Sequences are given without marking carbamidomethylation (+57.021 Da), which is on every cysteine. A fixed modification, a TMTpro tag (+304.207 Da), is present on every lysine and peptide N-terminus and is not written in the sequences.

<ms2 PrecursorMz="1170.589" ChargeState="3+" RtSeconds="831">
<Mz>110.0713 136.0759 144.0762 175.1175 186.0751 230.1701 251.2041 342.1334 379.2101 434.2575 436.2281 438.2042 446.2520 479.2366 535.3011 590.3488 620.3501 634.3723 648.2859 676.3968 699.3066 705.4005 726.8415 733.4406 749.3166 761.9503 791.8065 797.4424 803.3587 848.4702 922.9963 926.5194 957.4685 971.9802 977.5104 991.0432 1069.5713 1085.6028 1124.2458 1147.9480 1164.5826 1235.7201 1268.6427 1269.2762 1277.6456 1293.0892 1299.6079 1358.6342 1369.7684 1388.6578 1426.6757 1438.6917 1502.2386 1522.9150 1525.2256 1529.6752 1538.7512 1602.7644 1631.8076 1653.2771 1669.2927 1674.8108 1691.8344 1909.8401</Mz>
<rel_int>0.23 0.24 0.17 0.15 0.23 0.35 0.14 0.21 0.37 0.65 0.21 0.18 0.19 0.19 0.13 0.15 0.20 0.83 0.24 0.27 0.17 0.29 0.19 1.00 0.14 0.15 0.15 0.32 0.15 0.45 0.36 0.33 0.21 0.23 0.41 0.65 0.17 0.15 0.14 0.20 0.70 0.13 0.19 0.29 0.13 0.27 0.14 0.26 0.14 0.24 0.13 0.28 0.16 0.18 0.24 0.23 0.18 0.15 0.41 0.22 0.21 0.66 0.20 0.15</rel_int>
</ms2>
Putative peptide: ETVYCLNDDDETEVLKEDIIQGFR (99%)
Elemental formula: C140[13C]14H243N33[15N]4O53S
Bond coverage: 17 of 23
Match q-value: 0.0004
Annotated peaks: 136.08 Y immonium; 175.12 y1; 379.21 y3; 434.26 b1; 535.30 b2; 620.35 y5; 634.37 b3; 705.40 y9^2; 733.44 y6; 761.95 y10^2; 797.44 b4; 848.47 y7; 926.52 y13^2; 957.47 b5; 977.51 y8; 991.04 y14^2; 1164.58 parent-18^3; 1268.64 y19-17^2; 1299.61 b8; 1438.69 y21^2; 1502.24 b20^2; 1522.92 y10; 1529.68 b10; 1538.75 y23^2

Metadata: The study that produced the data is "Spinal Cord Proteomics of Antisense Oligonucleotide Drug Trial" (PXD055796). Material from Homo sapiens was analysed. Recorded for this sample: run type: fraction series; material: spinal cord tissue; extract: high-pH reversed-phase peptide fraction; fraction: 57. Digestion was done with trypsin. Setup: Orbitrap Astral, HCD.